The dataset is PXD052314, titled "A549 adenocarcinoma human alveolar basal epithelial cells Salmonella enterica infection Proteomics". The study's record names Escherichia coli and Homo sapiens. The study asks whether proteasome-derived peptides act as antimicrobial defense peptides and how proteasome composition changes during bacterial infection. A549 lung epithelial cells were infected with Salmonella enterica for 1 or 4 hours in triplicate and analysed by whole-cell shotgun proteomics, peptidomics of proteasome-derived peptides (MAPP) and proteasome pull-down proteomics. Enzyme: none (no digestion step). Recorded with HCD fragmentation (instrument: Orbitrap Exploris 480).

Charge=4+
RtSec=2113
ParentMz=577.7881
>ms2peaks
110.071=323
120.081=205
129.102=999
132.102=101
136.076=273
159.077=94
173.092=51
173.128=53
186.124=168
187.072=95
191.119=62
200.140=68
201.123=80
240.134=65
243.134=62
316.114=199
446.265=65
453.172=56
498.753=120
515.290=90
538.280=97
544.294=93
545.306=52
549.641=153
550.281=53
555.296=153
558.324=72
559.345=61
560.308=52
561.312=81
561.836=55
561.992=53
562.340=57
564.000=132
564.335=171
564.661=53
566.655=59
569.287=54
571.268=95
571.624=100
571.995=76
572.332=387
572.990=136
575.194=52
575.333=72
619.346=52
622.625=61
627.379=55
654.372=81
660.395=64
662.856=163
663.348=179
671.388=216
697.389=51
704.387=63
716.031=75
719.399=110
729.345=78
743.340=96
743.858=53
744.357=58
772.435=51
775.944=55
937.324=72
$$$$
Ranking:
1. TGKEDAANNYARGHYTIGKEI (confidence 90%)
Modifications: none; Calculated monoisotopic mass: 2307.1244 Da; Cleavages seen: 6 of 20; Observed mass: 2307.123 Da
Identified fragments:
- y1, 132.10
- y4, 446.27
- y5, 559.35
- y6, 660.40
- b2, 159.08
- b14^2, 743.34
- y2-18, 243.13
- H immonium, 110.07
- Y immonium, 136.08